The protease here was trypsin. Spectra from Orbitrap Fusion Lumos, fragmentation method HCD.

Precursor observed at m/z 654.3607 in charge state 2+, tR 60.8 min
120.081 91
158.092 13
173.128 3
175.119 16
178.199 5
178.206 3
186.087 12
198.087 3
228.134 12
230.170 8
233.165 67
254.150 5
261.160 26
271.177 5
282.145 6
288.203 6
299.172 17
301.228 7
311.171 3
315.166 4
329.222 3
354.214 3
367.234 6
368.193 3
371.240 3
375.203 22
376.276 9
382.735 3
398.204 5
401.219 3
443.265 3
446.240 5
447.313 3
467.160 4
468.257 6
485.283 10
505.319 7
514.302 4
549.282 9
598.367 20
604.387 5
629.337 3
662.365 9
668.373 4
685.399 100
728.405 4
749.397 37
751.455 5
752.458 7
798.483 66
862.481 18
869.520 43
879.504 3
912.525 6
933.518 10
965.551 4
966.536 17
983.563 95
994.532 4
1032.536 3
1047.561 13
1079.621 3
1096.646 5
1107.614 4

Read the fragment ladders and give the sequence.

Precursor m/z 654.3607, charge 2+, neutral mass 1306.707 Da.

From the C-terminus, the y series, with water plus one proton (19.018) as its origin:
y1 175.119: +156.101 = R
y2 288.203: +113.084 = L/I
y4 549.282: +261.079 = a gap that fits C(+57.02) + T, or M(+15.99) + N (order open)
y5 662.365: +113.083 = L/I
y6 749.397: +87.032 = S
y7 862.481: +113.084 = L/I
y8 933.518: +71.037 = A
y9 1047.561: +114.043 = N
MH+ - last y ion: 260.15 = a gap that fits F + L/I (order open)

Here is the b series, read from the N-terminus and starting from a proton (1.007):
b2 261.160: +260.153 = a gap that fits F + L/I (order open)
b3 375.203: +114.043 = N
b4 446.240: +71.037 = A

So far the sequence reads [260.153 Da]NALSL[261.079 Da]LR, with masses in place of the unread parts. I and L are not distinguished.

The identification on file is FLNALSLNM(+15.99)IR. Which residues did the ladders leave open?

260.153 = FL (calculated 260.152)
261.079 = NM(+15.99) (calculated 261.078)
Total: 1306.707 Da calculated, 1306.707 Da from the precursor.

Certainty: 99%
Interpreted peaks: 175.119 y1, 288.203 y2, 549.282 y4, 662.365 y5, 749.397 y6, 862.481 y7, 933.518 y8, 1047.561 y9, 261.160 b2, 375.203 b3, 446.240 b4, 158.092 y1-NH3, 271.177 y2-NH3, 371.240 y3-CH4SO, 485.283 y4-CH4SO, 598.367 y5-CH4SO, 685.399 y6-CH4SO, 798.483 y7-CH4SO, 869.520 y8-CH4SO, 983.563 y9-CH4SO, 1096.646 y10-CH4SO, 233.165 a2, 299.172 LNA internal, 315.166 SLN internal, 120.081 immonium F